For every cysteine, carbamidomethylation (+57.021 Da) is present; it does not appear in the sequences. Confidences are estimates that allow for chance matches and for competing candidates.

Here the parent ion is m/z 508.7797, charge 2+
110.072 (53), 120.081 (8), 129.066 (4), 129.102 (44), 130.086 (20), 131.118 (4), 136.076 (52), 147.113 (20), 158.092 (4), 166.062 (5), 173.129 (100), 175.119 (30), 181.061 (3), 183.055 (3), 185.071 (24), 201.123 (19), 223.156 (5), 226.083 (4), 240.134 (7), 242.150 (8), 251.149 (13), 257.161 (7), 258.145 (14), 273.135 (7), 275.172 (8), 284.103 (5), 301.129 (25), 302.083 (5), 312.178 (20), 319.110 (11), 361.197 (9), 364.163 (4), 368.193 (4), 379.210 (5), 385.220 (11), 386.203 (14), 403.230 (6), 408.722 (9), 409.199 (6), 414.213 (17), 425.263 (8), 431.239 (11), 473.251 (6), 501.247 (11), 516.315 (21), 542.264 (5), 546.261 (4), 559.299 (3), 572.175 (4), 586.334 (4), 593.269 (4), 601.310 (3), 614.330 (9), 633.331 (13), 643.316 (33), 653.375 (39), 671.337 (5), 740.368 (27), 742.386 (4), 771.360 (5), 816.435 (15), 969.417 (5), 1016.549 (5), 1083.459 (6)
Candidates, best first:
1. SLYHLQQK: confident, 99%
Chemical formula: C46H73N13O13
Theoretical neutral mass: 1015.5451 Da
Error: -0.2 ppm
Bonds covered: 6 of 7
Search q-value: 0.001
Precursor neutral mass: 1015.545 Da
What each peak is: 110.072 (imm(H)), 129.102 (y1-H2O), 130.086 (y1-NH3), 136.076 (imm(Y)), 147.113 (y1), 173.129 (a2), 201.123 (b2), 223.156 (internal HL-CO), 242.150 (internal LQ), 251.149 (internal HL), 257.161 (y2-H2O), 258.145 (y2-NH3), 273.135 (internal YH-CO), 275.172 (y2), 301.129 (internal YH), 379.210 (internal HLQ), 385.220 (y3-H2O), 386.203 (y3-NH3), 403.230 (y3), 408.722 (y6++), 414.213 (internal LYH), 473.251 (a4), 501.247 (b4), 516.315 (y4), 586.334 (a5), 614.330 (b5), 653.375 (y5), 742.386 (b6), 816.435 (y6), 1016.549 (p)

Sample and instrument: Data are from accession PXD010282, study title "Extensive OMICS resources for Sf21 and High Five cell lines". Species listed for the study: Spodoptera frugiperda and Trichoplusia ni. Recorded for this sample: strain: Sf21; material: cells; extract: tryptic peptides, high pH reversed-phase prefractionated; method: MaxQuant Andromeda peak list, HCD FTMS. The digestion used trypsin. Multiply charged fragments may be listed at their singly charged m/z, since the data were charge-deconvoluted.